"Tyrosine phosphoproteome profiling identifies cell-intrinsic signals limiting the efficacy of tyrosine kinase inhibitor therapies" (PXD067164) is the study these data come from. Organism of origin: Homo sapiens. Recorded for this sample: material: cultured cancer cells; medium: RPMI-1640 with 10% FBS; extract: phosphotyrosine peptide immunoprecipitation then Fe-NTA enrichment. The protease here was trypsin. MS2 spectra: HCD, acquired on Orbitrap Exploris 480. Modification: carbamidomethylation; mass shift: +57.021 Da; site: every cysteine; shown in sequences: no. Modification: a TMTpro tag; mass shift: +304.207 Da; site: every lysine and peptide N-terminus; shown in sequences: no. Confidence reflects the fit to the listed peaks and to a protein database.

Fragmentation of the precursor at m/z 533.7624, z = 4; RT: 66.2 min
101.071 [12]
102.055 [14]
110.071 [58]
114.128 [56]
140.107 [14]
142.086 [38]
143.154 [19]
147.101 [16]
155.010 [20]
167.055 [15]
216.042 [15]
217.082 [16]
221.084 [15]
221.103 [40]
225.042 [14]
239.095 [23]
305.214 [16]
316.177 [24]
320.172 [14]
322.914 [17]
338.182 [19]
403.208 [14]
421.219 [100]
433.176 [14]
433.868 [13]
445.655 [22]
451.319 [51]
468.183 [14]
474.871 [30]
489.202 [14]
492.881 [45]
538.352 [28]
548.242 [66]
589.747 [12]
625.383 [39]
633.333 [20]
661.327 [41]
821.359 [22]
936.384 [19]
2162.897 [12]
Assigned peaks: y1 = 451.319, y2 = 538.352, y3 = 625.383, b1 = 548.242, b2 = 661.327, b3 = 821.359, b4 = 936.384, a2 = 633.333, immonium Q = 101.071, immonium Y(ph) = 216.042, tag ion = 305.214
Best hit: Y[Phospho]ICDNQDTISSK [99%]
Modifications: phosphorylation on Y1
Formula: C75[13C]14H145N18[15N]4O33PS
Monoisotopic mass: 2131.0154 Da
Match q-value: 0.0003
Protein match: Albumin (ALB, P02769)
Location: 286-297
Taxon: Bos taurus
Stretches of unproven order: N5-I9